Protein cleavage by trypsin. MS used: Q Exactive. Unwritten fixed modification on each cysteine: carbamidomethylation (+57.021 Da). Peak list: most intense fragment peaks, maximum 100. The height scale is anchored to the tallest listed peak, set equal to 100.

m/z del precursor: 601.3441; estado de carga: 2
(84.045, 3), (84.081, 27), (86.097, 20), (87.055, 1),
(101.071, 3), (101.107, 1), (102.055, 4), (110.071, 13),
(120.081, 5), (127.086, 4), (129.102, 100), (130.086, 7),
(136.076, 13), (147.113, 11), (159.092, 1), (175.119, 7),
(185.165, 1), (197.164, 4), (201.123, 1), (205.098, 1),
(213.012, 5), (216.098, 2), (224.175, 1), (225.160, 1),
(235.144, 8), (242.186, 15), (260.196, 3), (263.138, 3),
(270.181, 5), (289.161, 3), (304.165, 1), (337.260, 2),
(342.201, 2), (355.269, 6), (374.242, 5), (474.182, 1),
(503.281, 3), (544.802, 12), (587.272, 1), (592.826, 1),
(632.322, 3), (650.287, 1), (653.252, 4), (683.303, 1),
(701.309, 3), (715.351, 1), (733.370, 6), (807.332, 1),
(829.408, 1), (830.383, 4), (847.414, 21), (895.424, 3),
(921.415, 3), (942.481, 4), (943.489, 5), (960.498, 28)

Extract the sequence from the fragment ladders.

The precursor ion at m/z 601.3441 carries charge 2+, so its neutral mass is 1200.674 Da.

From the C-terminus, the y series, with water plus one proton (19.018) as its origin:
y1 147.113: +128.095 = K
y2 260.196: +113.083 = L/I
y3 374.242: +114.046 = N
y4 503.281: +129.039 = E
y5 632.322: +129.041 = E
y6 733.370: +101.048 = T
y7 847.414: +114.044 = N
y8 960.498: +113.084 = L/I
From the end of the y ladder to the whole peptide (MH+): 241.18 = a gap that fits K + L/I (order open)

Take a proton (1.007) as the start and read the b series from the N-terminus:
b2 242.186: +241.179 = a gap that fits K + L/I (order open)
b3 355.269: +113.083 = L/I
b ion 942.481: +587.212 = a stretch that the mass alone does not identify
From the final b ion to the full peptide (MH+, water subtracted): 241.19 = a gap that fits K + L/I (order open)

These singly charged ions give only part of the sequence: <gap 241.179>LNTEENLK. L is written for L/I.

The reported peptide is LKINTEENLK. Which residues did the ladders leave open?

241.179: LK, 241.179 by calculation
Whole peptide: calculated 1200.671 Da, measured 1200.674.

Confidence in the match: 0.99
Assignments: Imm-E-H2O at 84.045, Imm-K-NH3 at 84.081, Imm-L/I at 86.097, Imm-N at 87.055, Imm-K at 101.107, Imm-E at 102.055, y1-H2O at 129.102, y1-NH3 at 130.086, y1 at 147.113, internal-NT at 216.098, b2-H2O at 224.175, b2-NH3 at 225.160, b2 at 242.186, y2 at 260.196, b3-H2O at 337.260, b3 at 355.269, y3 at 374.242, internal-NTEE at 474.182, y4 at 503.281, y9 2+ at 544.802, p-NH3 2+ at 592.826, y5 at 632.322, y6 at 733.370, y7-H2O at 829.408, y7-NH3 at 830.383, y7 at 847.414, b8 at 942.481, y8 at 960.498